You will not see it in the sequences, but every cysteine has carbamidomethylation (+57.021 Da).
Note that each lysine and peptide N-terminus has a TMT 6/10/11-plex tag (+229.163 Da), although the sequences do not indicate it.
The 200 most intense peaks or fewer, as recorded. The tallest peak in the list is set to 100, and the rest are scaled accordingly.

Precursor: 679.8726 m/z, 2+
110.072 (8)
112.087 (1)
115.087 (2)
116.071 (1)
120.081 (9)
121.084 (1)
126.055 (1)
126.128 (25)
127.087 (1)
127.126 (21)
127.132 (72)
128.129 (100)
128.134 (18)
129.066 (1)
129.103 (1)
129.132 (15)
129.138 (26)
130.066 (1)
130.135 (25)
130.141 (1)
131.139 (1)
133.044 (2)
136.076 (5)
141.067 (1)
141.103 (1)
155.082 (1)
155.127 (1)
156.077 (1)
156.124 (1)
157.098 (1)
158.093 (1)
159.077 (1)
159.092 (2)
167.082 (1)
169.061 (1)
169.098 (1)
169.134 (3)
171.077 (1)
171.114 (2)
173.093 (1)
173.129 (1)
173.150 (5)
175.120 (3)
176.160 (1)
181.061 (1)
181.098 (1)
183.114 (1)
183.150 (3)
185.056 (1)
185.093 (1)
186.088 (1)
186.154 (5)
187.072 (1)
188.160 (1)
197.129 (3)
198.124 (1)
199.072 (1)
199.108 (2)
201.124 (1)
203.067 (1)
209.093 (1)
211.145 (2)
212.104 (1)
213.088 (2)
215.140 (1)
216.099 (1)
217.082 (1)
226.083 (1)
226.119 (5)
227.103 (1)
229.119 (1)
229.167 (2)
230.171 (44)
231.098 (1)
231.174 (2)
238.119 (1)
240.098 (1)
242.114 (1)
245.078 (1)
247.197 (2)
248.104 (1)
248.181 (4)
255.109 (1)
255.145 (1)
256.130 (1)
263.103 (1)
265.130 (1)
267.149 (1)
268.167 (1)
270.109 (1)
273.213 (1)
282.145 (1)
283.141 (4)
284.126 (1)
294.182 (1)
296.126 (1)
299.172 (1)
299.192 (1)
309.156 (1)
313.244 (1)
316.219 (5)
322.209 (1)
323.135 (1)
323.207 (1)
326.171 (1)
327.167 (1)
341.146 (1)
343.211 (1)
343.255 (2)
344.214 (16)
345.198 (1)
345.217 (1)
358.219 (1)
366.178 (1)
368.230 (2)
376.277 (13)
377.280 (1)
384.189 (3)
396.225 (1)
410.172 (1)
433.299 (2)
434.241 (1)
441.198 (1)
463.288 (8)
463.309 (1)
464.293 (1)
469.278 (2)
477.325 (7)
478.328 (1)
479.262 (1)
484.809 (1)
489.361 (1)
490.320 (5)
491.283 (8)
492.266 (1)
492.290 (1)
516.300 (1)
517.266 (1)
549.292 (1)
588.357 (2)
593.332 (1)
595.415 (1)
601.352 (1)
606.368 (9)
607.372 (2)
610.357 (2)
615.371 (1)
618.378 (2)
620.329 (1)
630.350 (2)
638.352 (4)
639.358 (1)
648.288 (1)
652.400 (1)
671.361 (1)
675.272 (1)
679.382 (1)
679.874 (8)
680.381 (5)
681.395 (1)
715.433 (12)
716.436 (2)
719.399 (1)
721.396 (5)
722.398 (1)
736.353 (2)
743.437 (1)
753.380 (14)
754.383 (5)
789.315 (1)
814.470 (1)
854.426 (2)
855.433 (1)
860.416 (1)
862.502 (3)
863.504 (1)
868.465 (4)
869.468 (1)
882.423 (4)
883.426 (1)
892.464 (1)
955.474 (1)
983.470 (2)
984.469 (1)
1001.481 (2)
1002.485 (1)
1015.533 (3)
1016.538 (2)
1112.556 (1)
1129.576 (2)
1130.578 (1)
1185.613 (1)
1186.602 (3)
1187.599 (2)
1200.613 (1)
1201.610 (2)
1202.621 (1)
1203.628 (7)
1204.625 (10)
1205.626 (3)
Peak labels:
ion	m/z
y1	376.277
y2	477.325
y3	606.368
y4	721.396
y5	868.465
y6	1015.533
b1	344.214
b2	491.283
b3	638.352
b4	753.380
b5	882.423
b6	983.470
y3-H2O	588.357
b4-NH3	736.353
a1	316.219
a2	463.288
a3	610.357
a5	854.426
a6	955.474
precursor-NH3^2+	671.361
precursor^2+	679.874
internal FFN(+0.98)	410.172
immonium F	120.081
tag ion	230.171
tag reporter	126.128
tag reporter	127.126
tag reporter	127.132
tag reporter	128.129
tag reporter	128.134
tag reporter	129.132
tag reporter	129.138
tag reporter	130.135
tag reporter	130.141
tag reporter	131.139
immonium F 13C	121.084
tag ion 13C	231.174
b1 13C	345.217
y1 13C	377.280
a2 13C	464.293
y2 13C	478.328
b2 13C	492.290
y3 13C	607.372
b3 13C	639.358
precursor^2+ 13C	680.381
y4 13C	722.398
b4 13C	754.383
a5 13C	855.433
y5 13C	869.468
b5 13C	883.426
b6 13C	984.469
y6 13C	1016.538
Plausible peptides: {"NFFN(+0.98)ETK": "99%"}
Modified residues: deamidation on N4; Elemental formula: C57[13C]8H97N11[15N]2O18; Calculated monoisotopic mass: 1357.7284 Da; Bonds covered: 6 of 6

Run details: The sample originates from Mus musculus. The study examines signaling changes underlying beta-cell dysfunction in obese diabetic db/db mice and their recovery toward a normal phenotype when moved from a hyperglycemic to a euglycemic environment. Pancreatic islets from db/db and wild-type mice were profiled by TMT-based quantitative phosphoproteomics and sialylated N-glycopeptide proteomics. Sample details: strain: C57BL/6J; material: pancreatic islets.